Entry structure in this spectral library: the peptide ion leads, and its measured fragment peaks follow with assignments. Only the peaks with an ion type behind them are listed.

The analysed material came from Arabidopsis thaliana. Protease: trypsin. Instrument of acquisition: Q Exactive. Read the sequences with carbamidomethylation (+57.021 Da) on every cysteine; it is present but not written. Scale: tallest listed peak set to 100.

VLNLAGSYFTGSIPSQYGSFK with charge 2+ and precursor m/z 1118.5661
1) 185.165=2 [a2]
2) 200.139=8 [internal LN-CO]
3) 213.161=12 [b2]
4) 228.134=19 [internal LN]
5) 299.173=3 [internal NLA]
6) 313.151=6 [internal PSQ]
7) 327.202=29 [b3]
8) 341.218=8 [internal LNL]
9) 381.212=2 [y3]
10) 438.236=14 [y4]
11) 440.286=3 [b4]
12) 601.294=15 [y5]
13) 712.332=5 [y6-NH3]
14) 816.387=4 [y7]
15) 895.434=5 [y8-H2O]
16) 896.429=6 [y8-NH3]
17) 913.441=100 [y8]
18) 1026.530=5 [y9]
19) 1113.553=3 [y10]
20) 1170.568=13 [y11]
21) 1271.617=12 [y12]
22) 1418.692=11 [y13]
23) 1725.828=4 [y16]
Match confidence: very strong, 99%